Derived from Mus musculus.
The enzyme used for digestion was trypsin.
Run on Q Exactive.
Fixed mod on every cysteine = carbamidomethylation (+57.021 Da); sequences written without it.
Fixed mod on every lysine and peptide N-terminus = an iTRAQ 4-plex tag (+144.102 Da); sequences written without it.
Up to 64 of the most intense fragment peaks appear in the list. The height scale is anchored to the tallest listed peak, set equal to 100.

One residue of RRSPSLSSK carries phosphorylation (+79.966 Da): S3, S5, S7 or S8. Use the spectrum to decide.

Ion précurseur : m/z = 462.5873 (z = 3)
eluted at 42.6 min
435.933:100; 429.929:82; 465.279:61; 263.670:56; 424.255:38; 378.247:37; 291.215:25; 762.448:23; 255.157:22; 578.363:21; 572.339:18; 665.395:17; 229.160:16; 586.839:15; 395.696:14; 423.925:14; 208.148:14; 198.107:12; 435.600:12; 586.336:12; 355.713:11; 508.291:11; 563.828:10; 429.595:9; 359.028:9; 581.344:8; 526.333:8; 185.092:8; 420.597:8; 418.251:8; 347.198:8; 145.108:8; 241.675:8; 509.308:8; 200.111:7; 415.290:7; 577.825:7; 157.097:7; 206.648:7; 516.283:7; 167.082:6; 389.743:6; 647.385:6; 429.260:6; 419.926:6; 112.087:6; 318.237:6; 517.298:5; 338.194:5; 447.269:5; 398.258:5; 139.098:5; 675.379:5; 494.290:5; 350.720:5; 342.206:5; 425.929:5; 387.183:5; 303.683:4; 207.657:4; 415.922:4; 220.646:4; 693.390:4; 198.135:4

A modification at S3 accounts for y5 at 665.395 and y6 at 762.448, whereas one at S5 does not. Evidence: y3 at 465.279, y4 at 578.363 and y6 at 762.448. Fits S3. Does not fit S7. S3 fits y2 at 378.247, y3 at 465.279 and y6 at 762.448; the alternative, S8, fails to. The modification is assigned to S3: RRS[Phospho]PSLSSK.

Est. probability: 99%
Explained peaks: {"y1": 291.22, "y2": 378.25, "y3": 465.28, "y4": 578.36, "y5": 665.40, "y6": 762.45, "b2^2": 229.16, "y3-H2O": 447.27, "y5-H2O": 647.39, "y8-H3PO4^2": 494.29, "b2-NH3^2": 220.65, "b3-H3PO4": 526.33, "b3-H3PO4^2": 263.67, "b5-H3PO4^2": 355.71, "b5-H2O^2": 395.70, "prec-H3PO4^3": 429.93, "int. PS-CO": 157.10, "int. PS-H2O": 167.08, "int. PS": 185.09, "imm. R-NH3": 112.09, "cleaved tag": 145.11}